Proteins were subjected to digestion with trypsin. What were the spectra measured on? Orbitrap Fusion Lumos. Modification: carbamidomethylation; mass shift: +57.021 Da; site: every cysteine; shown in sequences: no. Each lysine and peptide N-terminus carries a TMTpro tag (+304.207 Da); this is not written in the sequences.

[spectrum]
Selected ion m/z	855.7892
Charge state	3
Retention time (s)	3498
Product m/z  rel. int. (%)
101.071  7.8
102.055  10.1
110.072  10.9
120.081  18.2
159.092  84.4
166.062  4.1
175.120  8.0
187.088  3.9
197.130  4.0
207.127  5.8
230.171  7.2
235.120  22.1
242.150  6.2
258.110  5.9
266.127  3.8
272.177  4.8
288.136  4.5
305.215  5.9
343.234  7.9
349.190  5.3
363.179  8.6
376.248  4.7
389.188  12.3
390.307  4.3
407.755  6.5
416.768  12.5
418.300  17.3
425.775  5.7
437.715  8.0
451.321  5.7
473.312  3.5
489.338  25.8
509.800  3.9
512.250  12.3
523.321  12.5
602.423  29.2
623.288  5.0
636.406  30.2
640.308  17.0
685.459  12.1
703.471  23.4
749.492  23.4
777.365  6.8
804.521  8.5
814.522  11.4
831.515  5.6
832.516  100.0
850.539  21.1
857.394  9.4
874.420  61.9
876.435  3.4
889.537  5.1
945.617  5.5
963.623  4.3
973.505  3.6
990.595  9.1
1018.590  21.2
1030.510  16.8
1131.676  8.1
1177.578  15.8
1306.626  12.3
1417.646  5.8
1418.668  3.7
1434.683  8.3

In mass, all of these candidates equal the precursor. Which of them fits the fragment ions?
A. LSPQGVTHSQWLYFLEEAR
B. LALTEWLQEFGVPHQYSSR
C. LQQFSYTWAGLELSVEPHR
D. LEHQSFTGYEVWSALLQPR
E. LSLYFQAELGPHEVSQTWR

Best fit: B
The number of matched b and y ions is 2 for A, 18 for B, 2 for C, 2 for D and 2 for E.

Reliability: very strong
Annotated peaks: 101.07 = imm. Q, 102.06 = imm. E, 110.07 = imm. H, 120.08 = imm. F, 159.09 = imm. W, 175.12 = y1, 197.13 = internal VP, 207.13 = internal PH-CO, 235.12 = internal PH, 242.15 = internal LQ, 258.11 = internal QE, 266.13 = internal HQ, 305.22 = intact tag, 363.18 = internal PHQ, 389.19 = y6++, 390.31 = a1, 418.30 = b1, 437.72 = y7++, 489.34 = b2, 512.25 = y4, 602.42 = b3, 640.31 = y5, 685.46 = b4-H2O, 703.47 = b4, 777.37 = y6, 804.52 = a5, 832.52 = b5, 857.39 = y7-NH3, 874.42 = y7, 990.60 = a6, 1018.59 = b6, 1030.51 = y9, 1131.68 = b7, 1177.58 = y10, 1306.63 = y11, 1417.65 = y12-NH3, 1434.68 = y12